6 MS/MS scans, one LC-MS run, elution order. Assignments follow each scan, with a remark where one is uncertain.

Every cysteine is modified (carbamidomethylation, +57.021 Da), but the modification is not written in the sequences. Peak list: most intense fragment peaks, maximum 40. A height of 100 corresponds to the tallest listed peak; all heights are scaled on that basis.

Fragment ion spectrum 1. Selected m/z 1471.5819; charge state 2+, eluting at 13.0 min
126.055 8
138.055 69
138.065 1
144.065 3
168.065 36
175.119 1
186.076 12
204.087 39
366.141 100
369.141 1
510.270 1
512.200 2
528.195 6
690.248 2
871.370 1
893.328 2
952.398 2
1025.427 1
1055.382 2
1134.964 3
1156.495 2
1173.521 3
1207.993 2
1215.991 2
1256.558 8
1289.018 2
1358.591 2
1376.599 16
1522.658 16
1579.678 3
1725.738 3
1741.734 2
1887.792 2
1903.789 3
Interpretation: EEQYN(+1768.64)STFR (90%)
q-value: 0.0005
Ions assigned: 366.141 HexHexNAc, 138.055 HexNAc fragment, 204.087 HexNAc, 168.065 HexNAc-2H2O, 1376.599 Y1, 1522.658 Y1+Fuc, 186.076 HexNAc-H2O, 528.195 Hex2HexNAc, 1725.738 Y2+Fuc, 1903.789 Y4, 1579.678 Y2, 1173.521 Y0, 144.065 HexNAc fragment, 512.200 HexHexNAcFuc, 1741.734 Y3, 952.398 Y4++, 369.141 b3-H2O, 871.370 Y3++, 175.119 y1, 510.270 y4

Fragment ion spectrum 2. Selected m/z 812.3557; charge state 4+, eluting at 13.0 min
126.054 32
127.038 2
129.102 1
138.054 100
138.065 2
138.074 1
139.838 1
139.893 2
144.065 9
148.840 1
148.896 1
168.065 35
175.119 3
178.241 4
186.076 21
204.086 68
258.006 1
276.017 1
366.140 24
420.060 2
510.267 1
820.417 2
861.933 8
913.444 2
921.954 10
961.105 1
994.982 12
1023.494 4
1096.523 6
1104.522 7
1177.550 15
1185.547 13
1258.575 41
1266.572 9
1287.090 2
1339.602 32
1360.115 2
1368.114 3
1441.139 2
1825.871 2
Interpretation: unassigned

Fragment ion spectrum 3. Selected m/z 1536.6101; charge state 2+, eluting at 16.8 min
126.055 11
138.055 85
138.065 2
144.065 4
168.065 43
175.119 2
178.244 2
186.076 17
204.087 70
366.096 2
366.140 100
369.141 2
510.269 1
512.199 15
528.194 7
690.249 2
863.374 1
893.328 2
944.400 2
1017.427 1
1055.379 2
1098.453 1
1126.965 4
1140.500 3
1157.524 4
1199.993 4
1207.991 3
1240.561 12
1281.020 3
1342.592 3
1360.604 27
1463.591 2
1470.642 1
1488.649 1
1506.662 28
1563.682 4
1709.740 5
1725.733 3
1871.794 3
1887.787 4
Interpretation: EEQFNSTFR plus an N-glycan near 1915 Da; its composition is open (90%)
Ions assigned: 366.140 HexHexNAc, 138.055 HexNAc fragment, 204.087 HexNAc, 168.065 HexNAc-2H2O, 1506.662 Y1+Fuc, 1360.604 Y1, 186.076 HexNAc-H2O, 512.199 HexHexNAcFuc, 528.194 Hex2HexNAc, 1709.740 Y2+Fuc, 1563.682 Y2, 144.065 HexNAc fragment, 1157.524 Y0, 1887.787 Y4, 1725.733 Y3, 944.400 Y4++, 369.141 b3-H2O, 175.119 y1, 510.269 y4, 863.374 Y3++

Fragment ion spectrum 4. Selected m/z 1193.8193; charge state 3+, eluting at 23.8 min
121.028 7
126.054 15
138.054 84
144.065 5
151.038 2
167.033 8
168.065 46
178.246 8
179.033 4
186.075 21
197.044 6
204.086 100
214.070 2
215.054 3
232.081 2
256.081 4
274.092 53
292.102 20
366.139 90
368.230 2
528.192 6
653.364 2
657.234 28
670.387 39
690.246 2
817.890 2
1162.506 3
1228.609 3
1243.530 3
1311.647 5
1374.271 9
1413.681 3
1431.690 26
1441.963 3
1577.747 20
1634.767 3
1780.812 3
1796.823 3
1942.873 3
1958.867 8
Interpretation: no confident match

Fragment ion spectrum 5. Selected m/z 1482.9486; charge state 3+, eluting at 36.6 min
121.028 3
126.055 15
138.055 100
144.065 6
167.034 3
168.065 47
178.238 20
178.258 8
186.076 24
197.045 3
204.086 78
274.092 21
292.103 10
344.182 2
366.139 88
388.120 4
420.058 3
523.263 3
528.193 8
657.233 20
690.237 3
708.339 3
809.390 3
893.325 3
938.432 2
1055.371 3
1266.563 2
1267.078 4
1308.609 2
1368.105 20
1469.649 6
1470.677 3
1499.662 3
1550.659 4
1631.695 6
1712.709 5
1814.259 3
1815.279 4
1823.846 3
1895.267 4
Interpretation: no reliable match

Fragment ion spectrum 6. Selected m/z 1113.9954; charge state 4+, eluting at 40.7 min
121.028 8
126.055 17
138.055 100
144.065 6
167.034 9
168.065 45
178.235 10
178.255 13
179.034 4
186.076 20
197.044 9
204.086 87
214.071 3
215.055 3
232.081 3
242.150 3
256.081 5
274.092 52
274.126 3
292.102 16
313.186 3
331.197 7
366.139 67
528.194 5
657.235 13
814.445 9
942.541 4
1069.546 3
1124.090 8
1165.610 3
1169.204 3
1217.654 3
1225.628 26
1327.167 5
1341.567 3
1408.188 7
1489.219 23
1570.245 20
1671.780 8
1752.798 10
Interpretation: LQAPLN(+2204.77)YTEFQKPICLPSK at M+1 (90%)
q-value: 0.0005
Ions assigned: 138.055 HexNAc fragment, 204.086 HexNAc, 366.139 HexHexNAc, 274.092 NeuAc-H2O, 168.065 HexNAc-2H2O, 1225.628 Y1++, 1489.219 Y4++, 1570.245 Y5++, 186.076 HexNAc-H2O, 292.102 NeuAc, 657.235 HexHexNAcNeuAc, 814.445 y7, 1124.090 Y0++, 331.197 y3, 1408.188 Y3++, 144.065 HexNAc fragment, 528.194 Hex2HexNAc, 1327.167 Y2++, 942.541 y8, 242.150 b2, 313.186 b3, 1217.654 y10

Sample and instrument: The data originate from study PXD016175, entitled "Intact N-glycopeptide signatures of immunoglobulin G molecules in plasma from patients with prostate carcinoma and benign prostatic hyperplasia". The sample originates from Homo sapiens. The study asks whether site-specific intact N-glycopeptide profiles of plasma immunoglobulin G can tell prostate carcinoma apart from benign prostatic hyperplasia before surgery. Purified plasma IgG from patients in each group was digested, enriched for glycopeptides and analysed by label-free LC-MS/MS, giving subclass- and site-specific quantification. Plasma IgG purified, digested by FASP (DTT reduction, IAA alkylation, trypsin), intact N-glycopeptides enriched with HILIC, label-free LC-MS/MS on Orbitrap Fusion Lumos (52 min gradient); pGlyco 2.0 and MaxQuant analysis. Conditions of this sample: material: blood plasma, purified IgG; clinical group: prostate carcinoma; extract: HILIC N-glycopeptide enrichment. Proteins were digested with trypsin. Mass spectrometer: Orbitrap Fusion Lumos. Fragmentation method: HCD.